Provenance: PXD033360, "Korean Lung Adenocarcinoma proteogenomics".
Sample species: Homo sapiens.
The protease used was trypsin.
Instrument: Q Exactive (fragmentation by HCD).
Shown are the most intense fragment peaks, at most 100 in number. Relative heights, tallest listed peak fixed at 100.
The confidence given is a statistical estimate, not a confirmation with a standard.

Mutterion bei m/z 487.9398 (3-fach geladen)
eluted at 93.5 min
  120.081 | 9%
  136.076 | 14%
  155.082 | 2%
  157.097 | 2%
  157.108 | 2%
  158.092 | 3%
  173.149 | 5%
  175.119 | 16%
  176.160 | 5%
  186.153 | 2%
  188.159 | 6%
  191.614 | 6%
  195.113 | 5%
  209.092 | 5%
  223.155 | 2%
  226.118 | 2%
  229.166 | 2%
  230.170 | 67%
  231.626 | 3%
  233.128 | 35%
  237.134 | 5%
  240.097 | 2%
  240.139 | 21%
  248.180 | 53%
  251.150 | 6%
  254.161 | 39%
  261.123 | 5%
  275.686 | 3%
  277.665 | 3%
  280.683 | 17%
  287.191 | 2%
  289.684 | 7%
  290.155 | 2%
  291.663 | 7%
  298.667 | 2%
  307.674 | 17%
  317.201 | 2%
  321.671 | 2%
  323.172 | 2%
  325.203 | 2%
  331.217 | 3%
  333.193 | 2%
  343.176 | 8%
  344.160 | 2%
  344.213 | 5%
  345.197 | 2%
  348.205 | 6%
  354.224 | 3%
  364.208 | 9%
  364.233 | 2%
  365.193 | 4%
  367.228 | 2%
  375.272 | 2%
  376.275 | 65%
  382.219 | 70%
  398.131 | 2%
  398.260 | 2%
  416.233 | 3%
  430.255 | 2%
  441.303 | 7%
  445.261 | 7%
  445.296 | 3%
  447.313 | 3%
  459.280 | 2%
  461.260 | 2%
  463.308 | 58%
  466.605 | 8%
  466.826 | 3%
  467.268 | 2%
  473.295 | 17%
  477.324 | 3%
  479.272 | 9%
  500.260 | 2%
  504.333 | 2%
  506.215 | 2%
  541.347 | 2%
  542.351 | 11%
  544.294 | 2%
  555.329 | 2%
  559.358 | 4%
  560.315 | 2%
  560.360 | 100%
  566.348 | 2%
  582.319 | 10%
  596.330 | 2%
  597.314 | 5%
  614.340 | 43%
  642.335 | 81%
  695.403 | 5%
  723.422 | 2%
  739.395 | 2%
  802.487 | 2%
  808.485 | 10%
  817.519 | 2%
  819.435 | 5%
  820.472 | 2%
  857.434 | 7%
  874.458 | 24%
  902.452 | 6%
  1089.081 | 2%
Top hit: RPQPYPYPSK[TMT6plex] - firm
Chemical formula: C66[13C]4H105N16[15N]O17 | Error: -0.2 ppm | Explained intensity: 68% | Backbone bonds with an ion: 8 of 9 | Species: Homo sapiens
Assignments:
  136.076 Imm-Y
  191.614 b3^2
  223.155 y2-H2O^2
  226.118 int(PQ)
  230.170 tag ion
  231.626 b4-NH3^2
  233.128 int(PY-CO)
  237.134 b2-NH3
  240.139 b4^2
  254.161 b2
  261.123 int(PY)
  280.683 y3^2
  321.671 b5^2
  323.172 int(PQP)
  354.224 a3
  364.208 b3-H2O
  365.193 b3-NH3
  376.275 y1
  382.219 b3
  445.296 y2-H2O
  461.260 b4-H2O
  463.308 y2
  479.272 b4
  500.260 b8^2
  542.351 y3-H2O
  560.360 y3
  614.340 a5
  642.335 b5
  723.422 y4
  739.395 b6
  820.472 y5
  874.458 a7
  902.452 b7